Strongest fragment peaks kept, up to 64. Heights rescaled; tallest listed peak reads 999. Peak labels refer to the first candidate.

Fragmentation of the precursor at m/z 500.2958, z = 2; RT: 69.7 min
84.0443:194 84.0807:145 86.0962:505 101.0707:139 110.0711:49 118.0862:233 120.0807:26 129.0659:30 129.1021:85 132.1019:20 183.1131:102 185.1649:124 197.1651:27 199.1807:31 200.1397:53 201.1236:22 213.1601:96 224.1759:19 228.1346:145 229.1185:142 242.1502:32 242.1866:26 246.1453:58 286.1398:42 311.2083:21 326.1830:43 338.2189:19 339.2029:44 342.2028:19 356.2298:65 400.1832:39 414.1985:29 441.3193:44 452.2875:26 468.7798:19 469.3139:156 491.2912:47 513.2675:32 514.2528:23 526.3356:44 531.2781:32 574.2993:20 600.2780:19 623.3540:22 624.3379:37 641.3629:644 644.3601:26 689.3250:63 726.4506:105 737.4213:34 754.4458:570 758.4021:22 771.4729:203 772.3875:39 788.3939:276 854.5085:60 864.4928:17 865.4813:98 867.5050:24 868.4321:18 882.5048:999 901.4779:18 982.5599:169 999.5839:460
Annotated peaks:
118.0862	y1
246.1453	y2
531.2781	y5
644.3601	y6
758.4021	y7
242.1866	b2
356.2298	b3
469.3139	b4
526.3356	b5
641.3629	b6
754.4458	b7
882.5048	b8
228.1346	y2-18
229.1185	y2-17
342.2028	y3-17
513.2675	y5-18
514.2528	y5-17
224.1759	b2-18
338.2189	b3-18
339.2029	b3-17
452.2875	b4-17
623.3540	b6-18
624.3379	b6-17
737.4213	b7-17
864.4928	b8-18
865.4813	b8-17
441.3193	a4
726.4506	a7
854.5085	a8
491.2912	precursor-18^2
999.5839	precursor
242.1502	internal LQ
286.1398	internal IGD
400.1832	internal NIGD
414.1985	internal GDLQ
84.0443	imm Q-17
84.0807	imm K-17
86.0962	imm L/I
101.0707	imm Q
Interpretation: KLNIGDLQV
Match probability: 0.99
Elemental formula: C44H78N12O14
Theoretical neutral mass: 998.5760 Da
Mass error: +1.0 ppm
Matched intensity: 77%
Cleavages seen: 7 of 8
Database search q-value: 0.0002
From protein: 26S proteasome non-ATPase regulatory subunit 13 (PSMD13, Q9UNM6)
Organism: Homo sapiens
Residues whose order the peaks leave open: K1-L2
Probable second peptide in the scan: VIVDTFHGL/2 at m/z 500.78, with y1 132.1019, b2 213.1601, y3 326.1830, y5 574.2993, y6 689.3250, y7 788.3939, y8 901.4779

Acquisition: Organism(s): Homo sapiens. Sample conditions: run type: fraction series; strain: SK-N-MC expressing HLA-A*02:01; material: cells; health: Ewing sarcoma; treatment: untreated; extract: HLA class I peptides (bb7.2 immunoprecipitation); fraction: 4. Keep in mind that nobody digested this sample with a protease before measuring it. Measured on Orbitrap Fusion.